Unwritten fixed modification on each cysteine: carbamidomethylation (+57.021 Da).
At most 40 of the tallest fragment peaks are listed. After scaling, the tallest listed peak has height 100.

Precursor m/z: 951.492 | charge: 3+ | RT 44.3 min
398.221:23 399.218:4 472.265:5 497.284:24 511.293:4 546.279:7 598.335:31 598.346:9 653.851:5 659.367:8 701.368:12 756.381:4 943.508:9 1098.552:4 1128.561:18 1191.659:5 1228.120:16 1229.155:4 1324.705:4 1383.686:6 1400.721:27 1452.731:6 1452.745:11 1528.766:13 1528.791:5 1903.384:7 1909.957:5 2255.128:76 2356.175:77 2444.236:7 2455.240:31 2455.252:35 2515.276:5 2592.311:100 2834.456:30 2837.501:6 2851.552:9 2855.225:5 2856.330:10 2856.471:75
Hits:
* FIHVTPVNLSTN(deam)QPTMQGNIIHAYR	85%
* FIHVTPVN(deam)LSTNQPTMQGNIIHAYR	5%
The fragments leave the site open.
PTMs: deamidation on N12
Molecular formula: C127H198N36O37S
Bonds covered: 12 of 24
Protein match: T9SS C-terminal target domain-containing protein (D1632_03715, A0A3M7LG42)
Residues: 67-91
Organism: Chryseobacterium nematophagum
Precursor neutral mass: 2851.454 Da
Peaks accounted for for the first candidate: 546.279 y4 | 659.367 y5 | 943.508 y8 | 472.265 y8++ | 1400.721 y12 | 1528.766 y13 | 2255.128 y20 | 2356.175 y21 | 2455.240 y22 | 1228.120 y22++ | 2592.311 y23 | 398.221 b3 | 497.284 b4 | 598.335 b5 | 511.293 b9++ | 1324.705 b12 | 1452.745 b13 | 1909.957 b17 | 2444.236 b22 | 2515.276 b23 | 1383.686 y12-NH3 | 756.381 y13-NH3++ | 1191.659 b11-H2O | 653.851 b12-H2O++

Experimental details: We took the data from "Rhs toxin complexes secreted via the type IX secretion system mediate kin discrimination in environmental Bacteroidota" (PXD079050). The sample was obtained from Chryseobacterium nematophagum. The sample: material: culture supernatant (secreted proteins); genotype: wild type; time: overnight culture; extract: TCA precipitation. The proteins were cleaved with trypsin. The mass spectrometer used for acquisition was timsTOF HT.